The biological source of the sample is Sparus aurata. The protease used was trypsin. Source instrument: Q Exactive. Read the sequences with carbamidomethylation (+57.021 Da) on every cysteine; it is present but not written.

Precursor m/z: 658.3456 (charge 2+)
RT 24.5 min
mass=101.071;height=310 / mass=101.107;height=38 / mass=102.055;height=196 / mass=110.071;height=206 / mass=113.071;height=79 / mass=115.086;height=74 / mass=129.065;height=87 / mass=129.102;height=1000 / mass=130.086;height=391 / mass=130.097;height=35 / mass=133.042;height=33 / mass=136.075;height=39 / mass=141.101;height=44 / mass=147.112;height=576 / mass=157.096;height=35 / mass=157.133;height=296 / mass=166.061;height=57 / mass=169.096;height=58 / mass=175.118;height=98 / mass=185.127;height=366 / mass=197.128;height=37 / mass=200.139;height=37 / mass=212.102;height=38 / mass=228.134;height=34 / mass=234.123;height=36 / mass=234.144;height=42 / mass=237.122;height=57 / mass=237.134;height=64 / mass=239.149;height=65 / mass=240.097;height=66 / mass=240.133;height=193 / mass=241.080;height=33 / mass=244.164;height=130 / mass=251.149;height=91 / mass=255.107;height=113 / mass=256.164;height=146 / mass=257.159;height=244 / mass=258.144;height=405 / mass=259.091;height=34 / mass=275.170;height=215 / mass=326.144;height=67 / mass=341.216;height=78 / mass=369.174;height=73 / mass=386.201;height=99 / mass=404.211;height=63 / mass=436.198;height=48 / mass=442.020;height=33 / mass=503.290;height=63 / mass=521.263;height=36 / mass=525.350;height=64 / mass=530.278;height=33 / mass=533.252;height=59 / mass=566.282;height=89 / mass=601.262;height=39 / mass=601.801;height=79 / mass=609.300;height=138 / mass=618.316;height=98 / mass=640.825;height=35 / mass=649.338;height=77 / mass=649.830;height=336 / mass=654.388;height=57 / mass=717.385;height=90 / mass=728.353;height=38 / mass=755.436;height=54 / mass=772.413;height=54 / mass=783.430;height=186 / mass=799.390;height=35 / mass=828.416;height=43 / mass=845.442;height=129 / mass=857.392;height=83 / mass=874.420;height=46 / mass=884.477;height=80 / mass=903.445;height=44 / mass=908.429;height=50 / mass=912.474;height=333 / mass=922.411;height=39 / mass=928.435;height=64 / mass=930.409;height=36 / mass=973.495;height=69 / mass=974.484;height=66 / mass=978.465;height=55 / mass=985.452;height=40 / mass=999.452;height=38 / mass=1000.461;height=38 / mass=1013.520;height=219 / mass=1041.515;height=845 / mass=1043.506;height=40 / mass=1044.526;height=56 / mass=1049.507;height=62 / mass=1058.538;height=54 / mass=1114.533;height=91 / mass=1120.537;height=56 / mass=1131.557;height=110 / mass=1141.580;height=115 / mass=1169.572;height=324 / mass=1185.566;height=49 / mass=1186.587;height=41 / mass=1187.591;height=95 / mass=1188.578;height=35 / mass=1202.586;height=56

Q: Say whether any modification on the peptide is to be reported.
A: Modifications to report: none.

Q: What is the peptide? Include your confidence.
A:
* LAALREEEEQK 0.99

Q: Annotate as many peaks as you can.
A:
| m/z | ion |
|---|---|
| 129.102 | y1-18 |
| 1041.515 | b9 |
| 147.112 | y1 |
| 258.144 | y2-17 |
| 130.086 | y1-17 |
| 185.127 | b2 |
| 649.830 | parent-17(2+) |
| 912.474 | b8 |
| 1169.572 | b10 |
| 101.071 | Imm-Q |
| 157.133 | a2 |
| 257.159 | y2-18 |
| 1013.520 | a9 |
| 275.170 | y2 |
| 102.055 | Imm-E |
| 783.430 | b7 |
| 256.164 | b3 |
| 1141.580 | a10 |
| 1131.557 | y9 |
| 386.201 | y3-18 |
| 1114.533 | y9-17 |
| 566.282 | y9(2+) |
| 884.477 | a8 |
| 601.801 | y10(2+) |
| 649.338 | parent-18(2+) |
| 525.350 | b5 |
| 404.211 | y3 |
| 533.252 | y4 |
| 654.388 | b6 |
| 1202.586 | y10 |
| 755.436 | a7 |
| 1185.566 | y10-17 |
| 101.107 | Imm-K |
| 521.263 | b9(2+) |
| 930.409 | y7-17 |
| 259.091 | internal EE |
| 241.080 | internal EE-18 |